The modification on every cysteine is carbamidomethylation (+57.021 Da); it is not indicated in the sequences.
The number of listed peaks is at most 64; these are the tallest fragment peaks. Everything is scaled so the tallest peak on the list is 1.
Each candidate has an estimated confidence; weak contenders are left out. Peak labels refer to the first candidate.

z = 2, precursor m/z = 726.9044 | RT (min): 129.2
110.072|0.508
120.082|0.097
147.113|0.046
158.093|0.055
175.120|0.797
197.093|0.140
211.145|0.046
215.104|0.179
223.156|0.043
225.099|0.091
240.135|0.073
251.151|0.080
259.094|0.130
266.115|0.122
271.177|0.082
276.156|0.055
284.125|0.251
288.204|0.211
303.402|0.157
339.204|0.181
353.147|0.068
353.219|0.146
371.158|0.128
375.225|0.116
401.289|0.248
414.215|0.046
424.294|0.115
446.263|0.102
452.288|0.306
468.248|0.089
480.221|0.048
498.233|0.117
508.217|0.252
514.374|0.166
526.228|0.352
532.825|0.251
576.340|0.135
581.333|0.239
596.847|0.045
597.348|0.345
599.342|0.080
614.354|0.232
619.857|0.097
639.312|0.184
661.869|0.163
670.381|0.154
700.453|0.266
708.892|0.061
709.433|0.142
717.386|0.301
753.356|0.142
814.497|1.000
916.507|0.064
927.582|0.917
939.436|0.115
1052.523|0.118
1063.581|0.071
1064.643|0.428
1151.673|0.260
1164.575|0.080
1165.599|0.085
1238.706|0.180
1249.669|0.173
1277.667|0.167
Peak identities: [(814.497, "y6"), (927.582, "y7"), (175.120, "y1"), (110.072, "Imm-H"), (1064.643, "y8"), (526.228, "b5"), (700.453, "y5"), (1151.673, "y9"), (508.217, "b5-H2O"), (532.825, "y8 2+"), (284.125, "b3-H2O"), (401.289, "y3"), (288.204, "y2"), (639.312, "b6"), (1238.706, "y10"), (215.104, "b2"), (514.374, "y4"), (661.869, "y11-NH3 2+"), (670.381, "y11 2+"), (753.356, "b7"), (197.093, "b2-H2O"), (576.340, "y9 2+"), (371.158, "b4-H2O"), (1052.523, "b9"), (498.233, "a5"), (939.436, "b8"), (619.857, "y10 2+"), (225.099, "int. SH"), (1165.599, "b10"), (271.177, "y2-NH3"), (251.151, "int. HL"), (158.093, "y1-NH3"), (414.215, "int. LNW"), (223.156, "int. HL-CO")]
Call: (+42.01)-ATSSHLNWLIIR - high
Modifications: acetylation on the N-terminus
Cleavages seen: 11 of 11
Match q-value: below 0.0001
Neutral mass: 1451.794 Da
Order taken from the database: none

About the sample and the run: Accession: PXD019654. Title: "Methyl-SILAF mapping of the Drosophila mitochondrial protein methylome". Origin (species): Drosophila melanogaster. Proteolysis was carried out with trypsin. Fragmentation method: HCD.